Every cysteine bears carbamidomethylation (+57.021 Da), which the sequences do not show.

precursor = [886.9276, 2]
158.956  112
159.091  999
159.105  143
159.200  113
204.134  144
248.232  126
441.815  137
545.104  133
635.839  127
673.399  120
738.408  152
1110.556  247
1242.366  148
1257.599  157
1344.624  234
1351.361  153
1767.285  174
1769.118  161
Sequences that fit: {"EIWSFGSGYGGN[Deamidated]SLLGK": "toss-up", "EIWSFGSGYGGN[Deamidated]SILGK": "toss-up"}
The sequence fits with Ile and with Leu.
Explained peaks (top candidate):
- imm. W, 159.09
- y(2), 204.13
- y(12), 1110.56
- y(13), 1257.60
- y(14), 1344.62

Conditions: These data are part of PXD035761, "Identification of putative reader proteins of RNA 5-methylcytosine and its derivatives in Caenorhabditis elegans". The sample comes from Caenorhabditis elegans. Sample conditions: material: whole worm lysate, RNA bait pulldown; time: gravid adult; medium: NGM plates with E. coli HB101. The enzyme used for digestion was trypsin. Instrument = Q Exactive. Processing: isotope clusters collapsed and converted to charge 1; other peaks left as measured.